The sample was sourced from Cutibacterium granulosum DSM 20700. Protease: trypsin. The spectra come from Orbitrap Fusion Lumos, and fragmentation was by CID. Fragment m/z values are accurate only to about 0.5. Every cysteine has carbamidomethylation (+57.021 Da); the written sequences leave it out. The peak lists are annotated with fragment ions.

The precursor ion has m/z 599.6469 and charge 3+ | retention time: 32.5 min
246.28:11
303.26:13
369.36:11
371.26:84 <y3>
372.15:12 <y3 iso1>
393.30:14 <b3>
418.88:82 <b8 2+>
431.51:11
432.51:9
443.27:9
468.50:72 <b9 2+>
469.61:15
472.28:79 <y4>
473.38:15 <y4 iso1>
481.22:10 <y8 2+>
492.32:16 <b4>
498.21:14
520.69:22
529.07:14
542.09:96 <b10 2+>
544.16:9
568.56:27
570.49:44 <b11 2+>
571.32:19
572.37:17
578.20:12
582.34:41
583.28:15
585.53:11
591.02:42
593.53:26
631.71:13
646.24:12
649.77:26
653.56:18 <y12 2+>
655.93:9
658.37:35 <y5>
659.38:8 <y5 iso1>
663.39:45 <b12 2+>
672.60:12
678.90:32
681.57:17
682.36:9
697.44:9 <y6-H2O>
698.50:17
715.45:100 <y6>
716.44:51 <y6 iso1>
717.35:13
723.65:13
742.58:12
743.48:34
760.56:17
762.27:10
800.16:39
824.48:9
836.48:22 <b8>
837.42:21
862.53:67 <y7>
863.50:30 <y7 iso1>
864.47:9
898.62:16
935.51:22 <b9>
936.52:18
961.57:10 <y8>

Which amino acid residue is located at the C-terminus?
It is arginine (R).

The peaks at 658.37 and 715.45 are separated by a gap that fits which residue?
A gap of 57.08 fits glycine (G), residue mass 57.02.

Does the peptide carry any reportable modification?
Yes, record oxidation on M10.

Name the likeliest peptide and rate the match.
1) RVHVTGADVM[Oxidation]GWTPVR 99%